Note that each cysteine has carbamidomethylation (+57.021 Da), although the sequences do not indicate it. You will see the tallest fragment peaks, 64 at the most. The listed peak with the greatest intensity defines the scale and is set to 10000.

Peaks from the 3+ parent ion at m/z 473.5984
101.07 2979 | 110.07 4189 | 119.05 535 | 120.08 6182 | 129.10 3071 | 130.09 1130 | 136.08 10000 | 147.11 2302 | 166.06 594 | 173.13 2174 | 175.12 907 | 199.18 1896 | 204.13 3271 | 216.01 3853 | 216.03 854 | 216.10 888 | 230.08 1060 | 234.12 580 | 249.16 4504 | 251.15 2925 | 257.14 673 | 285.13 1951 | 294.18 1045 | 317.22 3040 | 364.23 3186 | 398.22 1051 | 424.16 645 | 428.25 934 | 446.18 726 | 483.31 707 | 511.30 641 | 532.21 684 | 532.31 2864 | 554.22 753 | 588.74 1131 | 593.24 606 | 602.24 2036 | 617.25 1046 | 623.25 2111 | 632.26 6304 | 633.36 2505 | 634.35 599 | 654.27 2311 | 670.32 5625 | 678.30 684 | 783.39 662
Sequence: ILHFFQTSQLGK, probability 98%
Mass error: +1.1 ppm
Share of listed intensity explained: 41%
Backbone bonds with an ion: 7 of 11
Source protein: ATP-dependent helicase/nuclease subunit A (addA, Q8DT76)
Species: Streptococcus mutans
Observed mass: 1417.773 Da
Fragment matches:
Q immonium	101.07
H immonium	110.07
F immonium	120.08
y1-H2O	129.10
y1-NH3	130.09
y1	147.11
a2	199.18
y2	204.13
y3	317.22
b3	364.23
internal LHF	398.22
y4-NH3	428.25
a4	483.31
b4	511.30
y5	532.31
y6	633.36

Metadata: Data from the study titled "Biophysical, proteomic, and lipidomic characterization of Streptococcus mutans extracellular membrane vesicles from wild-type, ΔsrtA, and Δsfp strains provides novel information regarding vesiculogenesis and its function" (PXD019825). The material is from Streptococcus mutans serotype C. The sample: material: cytoplasmic membrane; medium: Terleckyj defined medium; genotype: sfp deletion. Enzymatic digestion was performed using trypsin. Measured on Q Exactive HF.